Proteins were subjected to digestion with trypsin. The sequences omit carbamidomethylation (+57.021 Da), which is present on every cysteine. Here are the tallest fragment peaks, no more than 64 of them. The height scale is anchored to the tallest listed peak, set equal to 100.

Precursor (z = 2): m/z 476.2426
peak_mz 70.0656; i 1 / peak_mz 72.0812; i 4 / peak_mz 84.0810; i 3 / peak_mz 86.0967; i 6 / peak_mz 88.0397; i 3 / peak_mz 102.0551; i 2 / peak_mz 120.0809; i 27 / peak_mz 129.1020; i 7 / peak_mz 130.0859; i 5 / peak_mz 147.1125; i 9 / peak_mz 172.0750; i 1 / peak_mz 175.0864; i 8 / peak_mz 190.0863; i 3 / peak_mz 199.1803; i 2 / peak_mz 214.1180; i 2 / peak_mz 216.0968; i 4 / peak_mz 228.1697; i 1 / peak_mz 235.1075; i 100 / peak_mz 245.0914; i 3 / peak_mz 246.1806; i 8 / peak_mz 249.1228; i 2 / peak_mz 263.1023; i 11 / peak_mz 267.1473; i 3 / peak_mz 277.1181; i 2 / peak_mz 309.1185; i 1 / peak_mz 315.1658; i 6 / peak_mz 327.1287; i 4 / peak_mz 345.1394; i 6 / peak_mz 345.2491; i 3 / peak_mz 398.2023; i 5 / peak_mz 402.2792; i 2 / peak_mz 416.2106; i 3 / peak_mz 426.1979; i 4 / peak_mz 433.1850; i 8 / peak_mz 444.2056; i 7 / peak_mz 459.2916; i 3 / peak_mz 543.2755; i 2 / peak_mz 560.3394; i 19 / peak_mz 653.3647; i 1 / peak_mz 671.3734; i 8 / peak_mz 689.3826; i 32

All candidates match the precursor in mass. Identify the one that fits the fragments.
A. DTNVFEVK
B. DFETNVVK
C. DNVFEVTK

It is B, DFETNVVK.

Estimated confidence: high
Peak identities: 72.0812 -> immonium V, 84.0810 -> immonium K-NH3, 88.0397 -> a1, 102.0551 -> immonium E, 120.0809 -> immonium F, 129.1020 -> y1-H2O, 130.0859 -> y1-NH3, 147.1125 -> y1, 214.1180 -> int NV, 216.0968 -> int TN, 228.1697 -> y2-H2O, 235.1075 -> a2, 245.0914 -> b2-H2O, 246.1806 -> y2, 249.1228 -> int FE-CO, 263.1023 -> b2, 277.1181 -> int FE, 315.1658 -> int TNV, 327.1287 -> int ETN-H2O, 345.1394 -> int ETN, 345.2491 -> y3, 444.2056 -> int ETNV, 459.2916 -> y4, 560.3394 -> y5, 671.3734 -> y6-H2O, 689.3826 -> y6